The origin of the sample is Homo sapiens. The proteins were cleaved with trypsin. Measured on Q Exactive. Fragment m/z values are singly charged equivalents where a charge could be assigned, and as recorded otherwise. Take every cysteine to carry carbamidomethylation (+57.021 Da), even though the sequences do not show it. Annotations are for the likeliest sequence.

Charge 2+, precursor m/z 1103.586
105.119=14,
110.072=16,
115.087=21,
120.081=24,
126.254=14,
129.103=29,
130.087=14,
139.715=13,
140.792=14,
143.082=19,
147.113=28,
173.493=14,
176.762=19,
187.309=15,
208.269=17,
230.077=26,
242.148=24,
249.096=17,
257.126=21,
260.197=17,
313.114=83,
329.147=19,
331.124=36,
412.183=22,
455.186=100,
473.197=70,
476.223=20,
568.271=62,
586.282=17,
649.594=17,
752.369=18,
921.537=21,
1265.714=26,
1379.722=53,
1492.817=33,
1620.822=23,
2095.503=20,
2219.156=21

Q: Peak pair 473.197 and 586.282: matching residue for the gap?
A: Observed difference: 113.085. Matching residue: leucine or isoleucine (L/I). Residue mass: 113.084.

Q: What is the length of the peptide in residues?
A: 19 amino acid residues.

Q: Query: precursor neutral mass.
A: Result 2205.157 Da; calc: (m/z − 1.00728) × 2.

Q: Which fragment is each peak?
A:
115.087: a1+
120.081: Imm-F
129.103: y1-H2O+
130.087: y1-NH3+
143.082: b1+
147.113: y1+
230.077: internal-ND
242.148: internal-IQ
257.126: b2+
260.197: y2+
313.114: internal-NDT-H2O
331.124: internal-NDT
455.186: b4-H2O+
473.197: b4+
568.271: b5-H2O+
586.282: b5+
921.537: y8+
1379.722: y12+
1492.817: y13+

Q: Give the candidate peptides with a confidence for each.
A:
  [Carbamyl]-VNDTIQIDLETGKITDFIK	0.90

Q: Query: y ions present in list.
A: y1, y2, y8, y12 and y13.

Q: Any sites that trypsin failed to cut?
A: The enzyme failed to cut after K13, giving a count of 1.

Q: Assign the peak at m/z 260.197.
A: The peak at m/z 260.197 comes from y2+, that is, the last 2 residues (IK), charge 1+.

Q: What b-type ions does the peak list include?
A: b1, b2, b4 and b5.